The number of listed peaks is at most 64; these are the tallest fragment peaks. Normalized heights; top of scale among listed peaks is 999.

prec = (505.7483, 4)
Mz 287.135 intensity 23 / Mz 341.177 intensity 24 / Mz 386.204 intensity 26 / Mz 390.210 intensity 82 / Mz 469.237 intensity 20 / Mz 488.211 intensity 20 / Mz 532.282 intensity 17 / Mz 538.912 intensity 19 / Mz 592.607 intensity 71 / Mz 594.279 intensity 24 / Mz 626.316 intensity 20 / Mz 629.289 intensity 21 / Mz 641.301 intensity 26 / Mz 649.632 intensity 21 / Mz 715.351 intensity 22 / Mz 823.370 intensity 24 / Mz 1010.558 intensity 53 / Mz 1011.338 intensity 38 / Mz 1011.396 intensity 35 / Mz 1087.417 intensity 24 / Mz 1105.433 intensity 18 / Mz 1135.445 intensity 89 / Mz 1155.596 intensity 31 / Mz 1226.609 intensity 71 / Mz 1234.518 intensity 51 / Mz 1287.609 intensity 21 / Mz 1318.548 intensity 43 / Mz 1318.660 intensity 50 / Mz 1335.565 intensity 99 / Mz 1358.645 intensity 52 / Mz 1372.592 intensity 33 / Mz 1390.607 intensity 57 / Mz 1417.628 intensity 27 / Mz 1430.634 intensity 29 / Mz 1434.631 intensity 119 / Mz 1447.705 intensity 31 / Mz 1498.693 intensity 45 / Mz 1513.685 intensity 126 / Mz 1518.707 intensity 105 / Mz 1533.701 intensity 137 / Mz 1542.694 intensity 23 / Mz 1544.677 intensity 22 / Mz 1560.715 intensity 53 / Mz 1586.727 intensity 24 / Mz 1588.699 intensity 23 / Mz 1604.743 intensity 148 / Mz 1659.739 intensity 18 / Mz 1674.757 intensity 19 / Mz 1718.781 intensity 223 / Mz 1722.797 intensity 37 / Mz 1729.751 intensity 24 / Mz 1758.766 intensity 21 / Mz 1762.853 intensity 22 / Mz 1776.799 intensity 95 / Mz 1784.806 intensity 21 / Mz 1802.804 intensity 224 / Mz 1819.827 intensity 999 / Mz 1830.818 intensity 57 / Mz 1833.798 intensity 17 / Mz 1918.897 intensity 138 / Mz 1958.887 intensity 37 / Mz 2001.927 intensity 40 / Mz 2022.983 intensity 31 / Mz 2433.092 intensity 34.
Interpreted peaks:
- y16, 1819.83
- y16-NH3, 1802.80
- y15, 1718.78
- y14, 1604.74
- y17, 1918.90
- y13, 1533.70
- y12, 1434.63
- y11, 1335.57
- y9, 1135.45
- y3, 390.21
- y10, 1234.52
- y11-NH3, 1318.55
- int VTNA, 386.20
- y14-H2O, 1586.73
- int TNA, 287.14
- b5-H2O, 469.24
Putative peptide: TVTNAVVTVPAYFNDSQR plus a potassium ion in place of a proton (+37.956 Da), site not determined [good, 90%]
Taxon: Homo sapiens
Measured neutral mass: 2018.964 Da

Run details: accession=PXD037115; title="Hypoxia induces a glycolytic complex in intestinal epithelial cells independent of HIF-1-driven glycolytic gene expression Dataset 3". This sample is of Homo sapiens origin. Recorded for this sample: strain: Caco-2; material: cells. The peptides result from digestion with trypsin. Tandem mass spectra were obtained on Q Exactive. Note that fragments of known charge are reported as if singly charged.